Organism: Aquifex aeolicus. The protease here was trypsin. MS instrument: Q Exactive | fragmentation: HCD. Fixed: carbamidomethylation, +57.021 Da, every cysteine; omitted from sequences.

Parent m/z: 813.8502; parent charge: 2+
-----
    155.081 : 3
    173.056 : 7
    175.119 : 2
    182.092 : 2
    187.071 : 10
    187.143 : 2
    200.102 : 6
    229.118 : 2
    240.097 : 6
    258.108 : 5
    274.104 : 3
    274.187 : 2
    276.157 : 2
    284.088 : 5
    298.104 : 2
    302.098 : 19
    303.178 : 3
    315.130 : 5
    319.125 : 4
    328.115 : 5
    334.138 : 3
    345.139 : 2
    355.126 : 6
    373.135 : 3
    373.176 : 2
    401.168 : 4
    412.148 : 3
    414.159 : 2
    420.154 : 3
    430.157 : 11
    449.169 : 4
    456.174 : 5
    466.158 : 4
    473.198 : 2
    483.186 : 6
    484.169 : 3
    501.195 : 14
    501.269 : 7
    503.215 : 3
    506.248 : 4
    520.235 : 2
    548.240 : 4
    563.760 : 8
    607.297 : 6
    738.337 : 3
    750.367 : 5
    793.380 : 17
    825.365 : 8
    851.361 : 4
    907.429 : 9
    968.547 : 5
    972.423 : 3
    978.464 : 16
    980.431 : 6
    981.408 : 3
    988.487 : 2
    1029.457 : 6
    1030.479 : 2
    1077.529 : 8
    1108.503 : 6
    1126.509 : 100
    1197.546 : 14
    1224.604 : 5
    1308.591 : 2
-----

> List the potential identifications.
1. DGEQAPGFSMTTEEK | 99%

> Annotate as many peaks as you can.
[(155.081, "internal PG"), (173.056, "b2"), (187.071, "internal GE"), (200.102, "internal QA"), (240.097, "internal EQ-H2O"), (258.108, "internal EQ"), (274.104, "a3"), (276.157, "y2"), (284.088, "b3-H2O"), (302.098, "b3"), (315.130, "internal GEQ"), (412.148, "b4-H2O"), (430.157, "b4"), (473.198, "a5"), (483.186, "b5-H2O"), (484.169, "b5-NH3"), (501.195, "b5"), (506.248, "y4"), (563.760, "y10(2+)"), (607.297, "y5"), (738.337, "y6"), (825.365, "y7"), (972.423, "y8"), (1029.457, "y9"), (1108.503, "y10-H2O"), (1126.509, "y10"), (1197.546, "y11"), (1308.591, "y12-NH3")]